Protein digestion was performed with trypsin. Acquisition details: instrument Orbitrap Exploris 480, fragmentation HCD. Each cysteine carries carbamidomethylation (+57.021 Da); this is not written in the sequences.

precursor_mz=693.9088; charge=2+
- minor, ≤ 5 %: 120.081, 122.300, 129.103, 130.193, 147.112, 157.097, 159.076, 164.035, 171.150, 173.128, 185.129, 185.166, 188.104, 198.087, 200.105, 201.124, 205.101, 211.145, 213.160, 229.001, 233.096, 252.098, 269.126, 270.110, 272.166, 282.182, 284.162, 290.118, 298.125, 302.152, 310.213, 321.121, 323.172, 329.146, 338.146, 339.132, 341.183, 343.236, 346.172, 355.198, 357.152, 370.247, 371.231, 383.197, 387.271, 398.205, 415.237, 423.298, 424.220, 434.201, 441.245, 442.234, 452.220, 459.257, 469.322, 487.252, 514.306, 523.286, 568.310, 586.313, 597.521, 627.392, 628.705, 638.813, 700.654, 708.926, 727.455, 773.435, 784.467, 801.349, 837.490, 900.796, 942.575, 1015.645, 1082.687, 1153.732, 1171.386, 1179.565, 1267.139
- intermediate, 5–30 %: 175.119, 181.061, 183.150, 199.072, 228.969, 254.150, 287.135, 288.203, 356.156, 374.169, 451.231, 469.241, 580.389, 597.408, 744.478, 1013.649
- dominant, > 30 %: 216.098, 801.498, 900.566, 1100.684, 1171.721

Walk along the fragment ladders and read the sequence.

The 2+ precursor ion, m/z 693.9088, has neutral mass 1385.803 Da.

We read the y series from the C-terminus, starting from water plus a proton (19.018):
y1 175.119: +156.101 = R
y2 288.203: +113.084 = L/I
y3 387.271: +99.068 = V
y5 597.408: +210.137 = a gap that may be L/I + P (this step gives no order)
y6 744.478: +147.070 = F
y7 801.498: +57.020 = G
y8 900.566: +99.068 = V
y9 1013.649: +113.083 = L/I
y10 1100.684: +87.035 = S
y11 1171.721: +71.037 = A
End of the y ladder to MH+: 215.09 = a gap that may be N + T, or Q + S (this step gives no order)

Reading the b ions from the N-terminus, with a proton (1.007) as the start:
b2 216.098: +215.091 = a gap that may be N + T, or Q + S (this step gives no order)
b3 287.135: +71.037 = A
b4 374.169: +87.034 = S
b5 487.252: +113.083 = L/I

That gives {215.091}ASLVGF{210.137}VLR; these steps do not settle the rest. Mass does not tell L from I, so L stands for either.

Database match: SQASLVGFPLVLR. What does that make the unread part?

- SQ: calculated 215.091, observed 215.091
- PL: calculated 210.137, observed 210.137
The whole peptide comes to 1385.803 Da, against 1385.803 measured.

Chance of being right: 0.99
Peak identities: 120.081 -> immonium F | 129.103 -> internal VG-CO | 157.097 -> internal VG | 159.076 -> internal AS | 173.128 -> internal SL-CO | 175.119 -> y1 | 183.150 -> internal PL-CO | 185.166 -> internal LV-CO | 188.104 -> a2 | 198.087 -> b2-H2O | 199.072 -> b2-NH3 | 200.105 -> internal QA | 201.124 -> internal SL | 211.145 -> internal PL | 213.160 -> internal LV | 216.098 -> b2 | 269.126 -> b3-H2O | 270.110 -> b3-NH3 | 287.135 -> b3 | 288.203 -> y2 | 302.152 -> internal GFP | 310.213 -> internal PLV | 346.172 -> a4 | 356.156 -> b4-H2O | 370.247 -> y3-NH3 | 371.231 -> internal ASLV | 374.169 -> b4 | 387.271 -> y3 | 415.237 -> internal GFPL | 423.298 -> internal PLVL | 459.257 -> a5 | 469.241 -> b5-H2O | 487.252 -> b5 | 568.310 -> b6-H2O | 597.408 -> y5 | 727.455 -> y6-NH3 | 744.478 -> y6 | 784.467 -> y7-NH3 | 801.498 -> y7 | 900.566 -> y8 | 1013.649 -> y9 | 1100.684 -> y10 | 1171.721 -> y11